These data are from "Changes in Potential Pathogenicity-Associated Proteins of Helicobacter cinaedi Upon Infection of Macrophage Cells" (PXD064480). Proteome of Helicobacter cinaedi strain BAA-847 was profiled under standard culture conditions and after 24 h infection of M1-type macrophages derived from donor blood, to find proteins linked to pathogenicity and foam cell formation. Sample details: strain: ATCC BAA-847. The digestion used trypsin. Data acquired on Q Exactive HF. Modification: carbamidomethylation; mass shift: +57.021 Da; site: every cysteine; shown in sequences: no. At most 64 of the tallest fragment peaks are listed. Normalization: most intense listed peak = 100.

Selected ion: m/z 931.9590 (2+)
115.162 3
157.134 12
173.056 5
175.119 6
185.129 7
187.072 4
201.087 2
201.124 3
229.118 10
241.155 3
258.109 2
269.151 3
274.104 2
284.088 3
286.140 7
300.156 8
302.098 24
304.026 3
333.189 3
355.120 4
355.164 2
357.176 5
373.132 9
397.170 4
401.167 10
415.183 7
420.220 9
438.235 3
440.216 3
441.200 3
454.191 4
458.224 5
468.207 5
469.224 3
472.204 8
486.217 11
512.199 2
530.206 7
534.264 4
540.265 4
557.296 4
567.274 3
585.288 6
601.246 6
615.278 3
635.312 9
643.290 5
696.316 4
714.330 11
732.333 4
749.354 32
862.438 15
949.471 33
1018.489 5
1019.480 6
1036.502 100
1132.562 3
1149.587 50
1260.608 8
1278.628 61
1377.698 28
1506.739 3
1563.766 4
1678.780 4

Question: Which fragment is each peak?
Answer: 175.119 (y1 +R) | 333.189 (y3 +SA) | 420.220 (y4 +S) | 534.264 (y5 +N) | 635.312 (y6 +T) | 749.354 (y7 +N) | 862.438 (y8 +I) | 949.471 (y9 +S) | 1036.502 (y10 +S) | 1149.587 (y11 +I) | 1278.628 (y12 +E) | 1377.698 (y13 +V) | 1506.739 (y14 +E) | 1563.766 (y15 +G) | 1678.780 (y16 +N[+0.9840]) | 185.129 (b2 +AL) | 300.156 (b3 +N[+0.9840]) | 357.176 (b4 +G) | 486.217 (b5 +E) | 585.288 (b6 +V) | 714.330 (b7 +E) | 732.333 (y7-NH3) | 1018.489 (y10-H2O) | 1019.480 (y10-NH3) | 1132.562 (y11-NH3) | 1260.608 (y12-H2O) | 468.207 (b5-H2O) | 567.274 (b6-H2O) | 696.316 (b7-H2O) | 157.134 (a2) | 458.224 (a5) | 557.296 (a6) | 173.056 (int N[+0.9840]G) | 187.072 (int GE) | 201.124 (int IS) | 229.118 (int LN[+0.9840]) | 284.088 (int N[+0.9840]GE-H2O) | 286.140 (int LN[+0.9840]G) | 302.098 (int N[+0.9840]GE) | 401.167 (int N[+0.9840]GEV) | 415.183 (int LN[+0.9840]GE)

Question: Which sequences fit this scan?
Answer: ALN[+0.9840]GEVEISSINTNSSAR
Match probability: 99%
Next best: n/a

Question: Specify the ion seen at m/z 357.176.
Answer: It is b4 at m/z 357.176: the first 4 residues (ALNG), charge 1+.

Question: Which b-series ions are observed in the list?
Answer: b2, b3, b4, b5, b6 and b7.